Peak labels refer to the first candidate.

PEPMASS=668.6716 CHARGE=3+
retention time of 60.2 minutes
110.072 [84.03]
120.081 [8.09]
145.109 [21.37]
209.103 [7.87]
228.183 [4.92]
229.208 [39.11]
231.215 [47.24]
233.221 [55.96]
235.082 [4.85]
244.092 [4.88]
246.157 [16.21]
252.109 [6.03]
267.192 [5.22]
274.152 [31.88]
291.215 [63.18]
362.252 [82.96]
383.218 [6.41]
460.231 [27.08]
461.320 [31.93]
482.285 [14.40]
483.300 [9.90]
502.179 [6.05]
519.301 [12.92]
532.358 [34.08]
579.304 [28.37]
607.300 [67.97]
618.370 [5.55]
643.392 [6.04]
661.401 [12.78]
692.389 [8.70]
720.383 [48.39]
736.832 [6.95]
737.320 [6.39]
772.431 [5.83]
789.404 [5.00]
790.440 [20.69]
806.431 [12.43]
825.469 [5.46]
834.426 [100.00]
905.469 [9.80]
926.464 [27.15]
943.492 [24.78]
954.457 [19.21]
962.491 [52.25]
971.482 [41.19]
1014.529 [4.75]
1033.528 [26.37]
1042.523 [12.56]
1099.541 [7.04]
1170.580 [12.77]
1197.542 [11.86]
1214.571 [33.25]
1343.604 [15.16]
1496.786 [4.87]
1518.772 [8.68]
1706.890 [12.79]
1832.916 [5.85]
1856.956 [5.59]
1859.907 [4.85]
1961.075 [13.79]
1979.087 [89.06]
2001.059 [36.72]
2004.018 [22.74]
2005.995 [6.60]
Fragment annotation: {"291.215": "y1 +K(itraq4)", "362.252": "y2 +A", "461.320": "y3 +V", "532.358": "y4 +A", "661.401": "y5 +E", "790.440": "y6 +E", "905.469": "y7 +D", "962.491": "y8 +G", "1033.528": "y9 +A", "1170.580": "y10 +H", "274.152": "b1 +(itraq4)-E", "460.231": "b2 +W", "607.300": "b3 +F", "720.383": "b4 +L", "834.426": "b5 +N", "971.482": "b6 +H", "1042.523": "b7 +A", "1099.541": "b8 +G", "1214.571": "b9 +D", "1343.604": "b10 +E", "736.832": "b11++ +E", "643.392": "y5-H2O", "772.431": "y6-H2O", "954.457": "b6-NH3", "1197.542": "b9-NH3", "246.157": "a1", "579.304": "a3", "692.389": "a4", "806.431": "a5", "943.492": "a6", "1014.529": "a7", "2004.018": "p", "209.103": "internal-HA", "244.092": "internal-AGD", "252.109": "internal-NH", "110.072": "imm H", "120.081": "imm F", "145.109": "whole tag"}
Match: (itraq4)-EWFLNHAGDEEAVAK(itraq4)
Match confidence: confident
Modifications: an iTRAQ 4-plex tag on the N-terminus and an iTRAQ 4-plex tag on K15 | Calculated mass: 2002.9992 Da | Error: -3.1 ppm | Intensity explained: 70% | Stretches of unproven order: none

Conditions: Species sampled: Neisseria gonorrhoeae. Sample details: material: cells; medium: GC agar; time: 20 h growth; extract: whole-cell lysate, tryptic peptides; itraq channels: reference strain ATCC 49226 (114) and three cephalosporin-resistant clinical isolates (115, 116, 117). The proteins underwent trypsin digestion. Acquisition instrument: Q Exactive.